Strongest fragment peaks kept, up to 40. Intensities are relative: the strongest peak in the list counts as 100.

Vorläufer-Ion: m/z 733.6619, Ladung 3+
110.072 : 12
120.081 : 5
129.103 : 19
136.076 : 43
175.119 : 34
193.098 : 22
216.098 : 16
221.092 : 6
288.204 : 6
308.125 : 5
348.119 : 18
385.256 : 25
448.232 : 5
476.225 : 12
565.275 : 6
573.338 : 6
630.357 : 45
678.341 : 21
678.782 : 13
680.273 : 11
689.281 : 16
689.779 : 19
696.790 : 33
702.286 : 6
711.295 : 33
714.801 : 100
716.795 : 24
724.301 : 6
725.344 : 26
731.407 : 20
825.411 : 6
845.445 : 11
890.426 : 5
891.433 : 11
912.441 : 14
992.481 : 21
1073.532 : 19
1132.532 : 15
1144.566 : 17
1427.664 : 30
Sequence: DSYSQMQSQAGGNNTGSTPLR
Confidence in the match: 90%
Theoretical neutral mass: 2197.9658 Da | Error: -0.9 ppm | Residues the ladder does not order: D1-Q9, G11-N13, S17-T18
What each peak is:
y(1)+ 175.12
y(2)+ 288.20
y(3)+ 385.26
y(5)+ 573.34
y(6)+ 630.36
y(7)+ 731.41
y(8)+ 845.45
y(11)+ 1073.53
y(12)+ 1144.57
b(3)-H2O+ 348.12
Y immonium 136.08

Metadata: The origin of the sample is Homo sapiens. Experimental condition: material: kidney tissue; method: LC-MS/MS, Q Exactive HF. Enzymatic digestion was performed using trypsin. For these spectra the fragmentation method was HCD.